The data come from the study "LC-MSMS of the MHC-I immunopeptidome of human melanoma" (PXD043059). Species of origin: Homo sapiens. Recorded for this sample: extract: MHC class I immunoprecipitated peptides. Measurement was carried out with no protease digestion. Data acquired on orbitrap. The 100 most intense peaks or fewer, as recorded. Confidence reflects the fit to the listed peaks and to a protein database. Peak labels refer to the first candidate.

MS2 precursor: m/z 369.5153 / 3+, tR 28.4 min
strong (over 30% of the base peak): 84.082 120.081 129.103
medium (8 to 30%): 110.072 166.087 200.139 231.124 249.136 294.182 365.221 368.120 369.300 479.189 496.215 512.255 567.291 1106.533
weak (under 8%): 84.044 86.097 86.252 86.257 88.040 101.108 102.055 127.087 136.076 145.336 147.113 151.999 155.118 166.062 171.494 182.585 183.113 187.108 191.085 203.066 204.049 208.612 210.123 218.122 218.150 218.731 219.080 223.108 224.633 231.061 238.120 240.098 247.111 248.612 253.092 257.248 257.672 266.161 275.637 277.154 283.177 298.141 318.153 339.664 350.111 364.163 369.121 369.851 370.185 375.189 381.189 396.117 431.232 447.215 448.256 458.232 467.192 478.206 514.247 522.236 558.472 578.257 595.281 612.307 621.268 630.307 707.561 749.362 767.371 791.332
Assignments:
m/z 166.087: y1 +F
m/z 294.182: y2 +K
m/z 365.221: y3 +A
m/z 183.113: y3^2+
m/z 512.255: y4 +M[Oxidation]
m/z 266.161: b2 +KH
m/z 381.189: b3 +D
m/z 496.215: b4 +D
m/z 248.612: b4^2+
m/z 595.281: b5 +V
m/z 277.154: y2-NH3
m/z 448.256: y4-CH4SO
m/z 249.136: b2-NH3
m/z 364.163: b3-NH3
m/z 182.585: b3-NH3^2+
m/z 478.206: b4-H2O
m/z 479.189: b4-NH3
m/z 240.098: b4-NH3^2+
m/z 578.257: b5-NH3
m/z 749.362: b7-CH4SO
m/z 101.108: a1
m/z 567.291: a5
m/z 1106.533: precursor
m/z 191.085: internal M[Oxidation]A-CO
m/z 200.139: internal AK
m/z 203.066: internal DD-CO
m/z 219.080: internal M[Oxidation]A
m/z 231.061: internal DD
m/z 247.111: internal VM[Oxidation]
m/z 253.092: internal HD
m/z 368.120: internal HDD
m/z 467.192: internal HDDV
m/z 84.082: K-NH3 immonium
m/z 88.040: D immonium
m/z 110.072: H immonium
m/z 120.081: F immonium
m/z 369.121: internal HDD 13C
Match: KHDDVM[Oxidation]AKF
Certainty: confident, 99%
PTMs: oxidation on M6; Formula: C48H75N13O15S; Theoretical neutral mass: 1105.5226 Da; Explained intensity: 65%; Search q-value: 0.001; Taxon: Homo sapiens; Precursor neutral mass: 1105.524 Da; Residues whose order the peaks leave open: K1-H2